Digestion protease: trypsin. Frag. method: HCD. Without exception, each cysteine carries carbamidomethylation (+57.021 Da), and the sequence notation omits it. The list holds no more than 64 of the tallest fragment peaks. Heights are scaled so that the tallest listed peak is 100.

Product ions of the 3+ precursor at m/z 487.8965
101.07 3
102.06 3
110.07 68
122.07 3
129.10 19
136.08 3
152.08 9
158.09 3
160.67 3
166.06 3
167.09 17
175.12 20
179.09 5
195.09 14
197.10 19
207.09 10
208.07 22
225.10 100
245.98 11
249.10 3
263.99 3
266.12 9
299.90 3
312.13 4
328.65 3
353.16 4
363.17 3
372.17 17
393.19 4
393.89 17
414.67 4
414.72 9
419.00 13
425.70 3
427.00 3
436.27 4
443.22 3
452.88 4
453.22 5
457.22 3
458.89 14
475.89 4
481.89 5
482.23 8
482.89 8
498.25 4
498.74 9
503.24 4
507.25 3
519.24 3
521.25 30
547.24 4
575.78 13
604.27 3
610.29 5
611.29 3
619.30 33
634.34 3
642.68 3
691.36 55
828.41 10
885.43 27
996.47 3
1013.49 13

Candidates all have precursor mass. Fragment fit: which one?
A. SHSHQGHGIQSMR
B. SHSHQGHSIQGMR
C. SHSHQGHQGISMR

A, i.e. SHSHQGHGIQSMR. b and y ions with a match: 15 for A, 12 for B and 13 for C.

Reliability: confident, 99%
Peak identities: 101.07 imm. Q | 110.07 imm. H | 158.09 y1-NH3 | 167.09 int(GH-CO) | 175.12 y1 | 195.09 int(GH) | 197.10 a2 | 207.09 b2-H2O | 225.10 b2 | 266.12 int(HQ) | 312.13 b3 | 353.16 int(SHQ) | 393.19 y3 | 414.72 y7^2+ | 443.22 y8^2+ | 458.89 y12^3+ | 481.89 precursor-H2O^3+ | 482.23 precursor-NH3^3+ | 498.25 y9-H2O^2+ | 498.74 y9-NH3^2+ | 503.24 y4-H2O | 507.25 y9^2+ | 521.25 y4 | 575.78 y10^2+ | 610.29 y11-H2O^2+ | 619.30 y11^2+ | 634.34 y5 | 691.36 y6 | 828.41 y7 | 885.43 y8 | 996.47 y9-NH3 | 1013.49 y9